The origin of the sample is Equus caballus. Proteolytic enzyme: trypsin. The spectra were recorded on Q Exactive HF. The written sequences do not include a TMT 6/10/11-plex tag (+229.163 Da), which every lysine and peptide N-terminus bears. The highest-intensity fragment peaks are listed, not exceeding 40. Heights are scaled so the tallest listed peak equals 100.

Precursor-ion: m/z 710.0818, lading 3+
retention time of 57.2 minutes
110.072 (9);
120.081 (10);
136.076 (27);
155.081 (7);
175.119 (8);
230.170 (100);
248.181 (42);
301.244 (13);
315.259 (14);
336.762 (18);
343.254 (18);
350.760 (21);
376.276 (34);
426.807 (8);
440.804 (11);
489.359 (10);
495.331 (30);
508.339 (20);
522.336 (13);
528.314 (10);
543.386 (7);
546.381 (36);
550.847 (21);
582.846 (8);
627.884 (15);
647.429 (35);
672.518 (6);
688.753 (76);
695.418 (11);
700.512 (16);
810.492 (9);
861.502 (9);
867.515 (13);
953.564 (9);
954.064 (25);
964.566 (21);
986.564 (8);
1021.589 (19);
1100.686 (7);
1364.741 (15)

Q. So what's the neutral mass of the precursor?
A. The neutral mass is 2127.224 Da, from (m/z − 1.00728) × 3.

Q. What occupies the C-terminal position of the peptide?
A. Residue: lysine (K).

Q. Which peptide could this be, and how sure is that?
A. LKPM[+15.9949]YGPGYTGLK
Conf.: confident, 99%
Not ruled out: none

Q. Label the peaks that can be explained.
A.
m/z 136.076: imm. Y
m/z 230.170: intact tag
m/z 315.259: a1
m/z 343.254: b1
m/z 350.760: b2++
m/z 376.276: y1
m/z 489.359: y2
m/z 546.381: y3
m/z 582.846: b6++
m/z 647.429: y4
m/z 672.518: a2
m/z 688.753: p-CH4SO+++
m/z 700.512: b2
m/z 810.492: y5
m/z 867.515: y6
m/z 964.566: y7
m/z 1021.589: y8
m/z 1100.686: b6-CH4SO
m/z 1364.741: y11-CH4SO

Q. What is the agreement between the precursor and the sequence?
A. The deviation from the calculated m/z of 710.0863 is -6.3 ppm.

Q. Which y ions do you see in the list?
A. y1, y2, y3, y4, y5, y6, y7 and y8.

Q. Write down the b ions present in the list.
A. b1, b2 and b6.

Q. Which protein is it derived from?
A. Ubiquitin carboxyl-terminal hydrolase (USP13, F7AWD8), residues 327 to 339.